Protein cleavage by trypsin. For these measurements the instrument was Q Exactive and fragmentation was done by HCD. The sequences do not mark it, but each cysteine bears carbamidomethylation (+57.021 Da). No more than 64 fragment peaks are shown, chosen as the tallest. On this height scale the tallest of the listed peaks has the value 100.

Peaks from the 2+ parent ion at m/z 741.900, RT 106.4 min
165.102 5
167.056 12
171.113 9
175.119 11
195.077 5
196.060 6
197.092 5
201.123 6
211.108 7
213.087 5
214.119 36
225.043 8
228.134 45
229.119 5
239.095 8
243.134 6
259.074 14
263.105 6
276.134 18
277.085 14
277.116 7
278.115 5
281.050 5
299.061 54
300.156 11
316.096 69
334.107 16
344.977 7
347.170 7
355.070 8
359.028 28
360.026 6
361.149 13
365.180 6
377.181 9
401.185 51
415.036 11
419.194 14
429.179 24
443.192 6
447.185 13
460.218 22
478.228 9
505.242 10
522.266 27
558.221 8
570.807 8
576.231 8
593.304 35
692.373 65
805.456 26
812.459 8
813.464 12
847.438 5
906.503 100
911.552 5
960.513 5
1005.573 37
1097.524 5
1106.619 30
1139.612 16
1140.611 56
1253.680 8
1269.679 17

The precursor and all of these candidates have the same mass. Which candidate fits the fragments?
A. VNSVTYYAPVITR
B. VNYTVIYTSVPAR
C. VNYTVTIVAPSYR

Select C (VNYTVTIVAPSYR).

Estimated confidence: 0.99
Ions assigned: y8 at 906.503, y6 at 692.373, y9 at 1005.573, b2 at 214.119, y5 at 593.304, y10 at 1106.619, y4 at 522.266, y7 at 805.456, b4-H2O at 460.218, y11 at 1269.679, internal APSY at 419.194, y1 at 175.119, y4-NH3 at 505.242, b3 at 377.181, b4 at 478.228, b2-NH3 at 197.092